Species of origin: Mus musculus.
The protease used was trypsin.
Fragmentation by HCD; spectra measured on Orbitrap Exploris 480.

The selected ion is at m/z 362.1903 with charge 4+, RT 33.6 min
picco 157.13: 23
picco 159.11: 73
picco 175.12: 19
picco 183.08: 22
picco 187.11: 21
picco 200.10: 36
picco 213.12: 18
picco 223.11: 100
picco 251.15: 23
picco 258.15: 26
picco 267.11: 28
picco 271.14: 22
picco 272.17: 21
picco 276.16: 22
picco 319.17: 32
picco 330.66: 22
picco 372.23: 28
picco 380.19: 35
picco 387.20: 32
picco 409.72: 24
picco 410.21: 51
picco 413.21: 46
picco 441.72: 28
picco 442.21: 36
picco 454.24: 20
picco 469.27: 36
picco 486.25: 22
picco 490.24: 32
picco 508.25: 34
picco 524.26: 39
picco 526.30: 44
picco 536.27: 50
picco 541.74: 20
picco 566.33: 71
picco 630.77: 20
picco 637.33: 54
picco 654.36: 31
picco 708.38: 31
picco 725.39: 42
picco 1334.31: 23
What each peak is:
* 223.11 = a2
* 258.15 = y2-18
* 276.16 = y2
* 319.17 = y5-17^2
* 380.19 = int(LHE)
* 413.21 = y3
* 508.25 = b4
* 526.30 = y4
* 637.33 = y5-17
* 654.36 = y5
* 708.38 = y6-17
* 725.39 = y6
Best match: SYKENVAQLHEK (0.99)
Mods: none; Molecular formula: C63H100N18O21; Precursor error: +0.7 ppm; Backbone bonds with an ion: 6 of 11; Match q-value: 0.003; Organism: Mus musculus; Residues whose order the peaks leave open: S1-E4, N5-V6, E11-K12